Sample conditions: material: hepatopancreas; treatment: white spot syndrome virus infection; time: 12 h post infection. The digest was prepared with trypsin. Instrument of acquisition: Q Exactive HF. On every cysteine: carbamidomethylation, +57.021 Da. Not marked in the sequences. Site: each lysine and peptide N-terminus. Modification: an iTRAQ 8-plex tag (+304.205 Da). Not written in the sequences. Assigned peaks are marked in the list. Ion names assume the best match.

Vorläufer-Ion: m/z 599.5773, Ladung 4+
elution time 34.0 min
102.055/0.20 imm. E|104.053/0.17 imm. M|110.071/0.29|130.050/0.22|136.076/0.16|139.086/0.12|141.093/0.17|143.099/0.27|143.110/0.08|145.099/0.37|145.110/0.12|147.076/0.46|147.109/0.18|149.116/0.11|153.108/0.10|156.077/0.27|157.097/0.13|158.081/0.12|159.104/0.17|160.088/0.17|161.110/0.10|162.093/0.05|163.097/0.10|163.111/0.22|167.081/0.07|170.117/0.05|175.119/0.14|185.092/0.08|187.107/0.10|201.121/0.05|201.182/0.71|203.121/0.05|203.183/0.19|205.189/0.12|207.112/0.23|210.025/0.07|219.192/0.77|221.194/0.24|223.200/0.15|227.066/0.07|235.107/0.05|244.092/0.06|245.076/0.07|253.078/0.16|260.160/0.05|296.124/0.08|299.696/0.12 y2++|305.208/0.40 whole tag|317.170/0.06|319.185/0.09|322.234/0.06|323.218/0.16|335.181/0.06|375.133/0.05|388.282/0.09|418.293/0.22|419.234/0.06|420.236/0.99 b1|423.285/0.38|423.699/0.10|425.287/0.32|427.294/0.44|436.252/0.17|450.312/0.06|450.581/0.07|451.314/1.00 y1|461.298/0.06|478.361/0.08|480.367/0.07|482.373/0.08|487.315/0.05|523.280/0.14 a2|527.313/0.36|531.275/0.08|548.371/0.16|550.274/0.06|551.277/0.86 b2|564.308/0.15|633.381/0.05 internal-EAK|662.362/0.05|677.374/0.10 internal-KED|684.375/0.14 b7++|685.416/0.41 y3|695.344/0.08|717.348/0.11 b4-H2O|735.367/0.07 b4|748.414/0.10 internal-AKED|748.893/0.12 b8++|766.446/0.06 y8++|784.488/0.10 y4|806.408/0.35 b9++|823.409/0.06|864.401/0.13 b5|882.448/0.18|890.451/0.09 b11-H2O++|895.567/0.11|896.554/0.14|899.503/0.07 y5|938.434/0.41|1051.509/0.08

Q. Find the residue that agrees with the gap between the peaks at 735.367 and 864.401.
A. That is a gap of 129.034, so it matches glutamate (E) (residue mass 129.043).

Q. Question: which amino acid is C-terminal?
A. K = lysine.

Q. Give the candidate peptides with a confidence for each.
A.
* DMPSEAKEDVSFK: 99%

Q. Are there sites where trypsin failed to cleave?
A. Total missed: 1 (after K7).

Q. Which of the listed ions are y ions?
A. y1, y2, y3, y4, y5 and y8.